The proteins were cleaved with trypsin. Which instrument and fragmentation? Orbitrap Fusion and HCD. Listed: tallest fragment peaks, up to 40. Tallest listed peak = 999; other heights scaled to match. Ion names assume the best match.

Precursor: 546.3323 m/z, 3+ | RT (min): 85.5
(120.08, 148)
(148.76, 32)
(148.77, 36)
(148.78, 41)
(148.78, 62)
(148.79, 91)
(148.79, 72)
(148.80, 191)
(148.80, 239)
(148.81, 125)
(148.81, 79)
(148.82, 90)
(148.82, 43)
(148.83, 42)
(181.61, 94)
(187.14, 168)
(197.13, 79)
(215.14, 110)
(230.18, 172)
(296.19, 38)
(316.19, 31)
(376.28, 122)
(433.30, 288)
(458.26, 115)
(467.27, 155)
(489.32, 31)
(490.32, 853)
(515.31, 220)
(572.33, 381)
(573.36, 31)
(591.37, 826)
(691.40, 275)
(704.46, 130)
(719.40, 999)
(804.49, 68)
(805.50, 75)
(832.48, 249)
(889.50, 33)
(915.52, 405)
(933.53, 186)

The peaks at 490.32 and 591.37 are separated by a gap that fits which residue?
Subtraction gives 101.05, which matches the residue mass of threonine (T) (101.05).

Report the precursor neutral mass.
Evaluating 3 × (m/z − 1.00728) gives 1635.975 Da.

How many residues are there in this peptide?
12 residues in total.

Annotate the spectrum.
b5 = 719.40 | y3 = 490.32 | y4 = 591.37 | b7-H2O = 915.52 | b4 = 572.33 | y2 = 433.30 | a5 = 691.40 | b6 = 832.48 | b3 = 515.31 | b7 = 933.53 | immonium F = 120.08 | y5 = 704.46 | y1 = 376.28 | y6 = 805.50 | a6 = 804.49 | y4²⁺ = 296.19 | y4-H2O = 573.36

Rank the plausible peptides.
1. [TMT6plex]-GLDGFITITGGK[TMT6plex]	0.99